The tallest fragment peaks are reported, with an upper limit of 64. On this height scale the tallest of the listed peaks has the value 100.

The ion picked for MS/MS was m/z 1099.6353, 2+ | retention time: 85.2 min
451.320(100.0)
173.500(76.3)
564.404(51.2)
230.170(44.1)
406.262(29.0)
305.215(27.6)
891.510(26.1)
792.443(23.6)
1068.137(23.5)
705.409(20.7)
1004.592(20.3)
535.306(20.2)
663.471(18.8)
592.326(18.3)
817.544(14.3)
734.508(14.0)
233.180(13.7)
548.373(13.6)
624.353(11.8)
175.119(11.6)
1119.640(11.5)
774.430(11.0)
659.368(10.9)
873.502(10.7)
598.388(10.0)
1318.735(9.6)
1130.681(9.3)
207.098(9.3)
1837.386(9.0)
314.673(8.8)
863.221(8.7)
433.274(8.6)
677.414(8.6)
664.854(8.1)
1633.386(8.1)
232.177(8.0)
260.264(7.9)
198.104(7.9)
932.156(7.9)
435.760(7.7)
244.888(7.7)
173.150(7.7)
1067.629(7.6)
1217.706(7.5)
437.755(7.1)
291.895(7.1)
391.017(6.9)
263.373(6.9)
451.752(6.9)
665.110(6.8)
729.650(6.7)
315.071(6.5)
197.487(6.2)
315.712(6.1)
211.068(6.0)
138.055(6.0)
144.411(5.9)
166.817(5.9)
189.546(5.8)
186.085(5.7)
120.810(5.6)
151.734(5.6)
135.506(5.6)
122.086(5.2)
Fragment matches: [(305.22, "tag ion"), (406.26, "b1"), (451.32, "y1"), (535.31, "b2"), (564.40, "y2"), (592.33, "b3"), (663.47, "y3"), (677.41, "a4"), (705.41, "b4"), (734.51, "y4"), (774.43, "b5-18"), (792.44, "b5"), (817.54, "y5-64"), (873.50, "b6-18"), (891.51, "b6"), (1004.59, "b7"), (1130.68, "y8-64")]
Top hit: (tmtpro)-TEGLSVLNQAM(ox)AVIK(tmtpro)
Posterior probability: 99%
Also possible: none close
Elemental formula: C84[13C]14H170N20[15N]4O29S
Theoretical neutral mass: 2197.2637 Da
Share of listed intensity explained: 46%
Bonds covered: 11 of 14
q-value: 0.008
Protein match: Eukaryotic translation initiation factor 2 subunit 1 (Eif2s1, P68101)
Residues: 245-259
Measured neutral mass: 2197.256 Da
Order taken from the database: N8-M11

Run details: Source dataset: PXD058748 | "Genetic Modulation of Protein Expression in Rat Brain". Species: Rattus norvegicus. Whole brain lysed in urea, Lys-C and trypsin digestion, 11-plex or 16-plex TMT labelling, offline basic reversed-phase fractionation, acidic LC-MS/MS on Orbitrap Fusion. Experimental condition: material: whole brain. Protease used: trypsin. The instrument was Orbitrap Fusion, and the fragmentation method was HCD.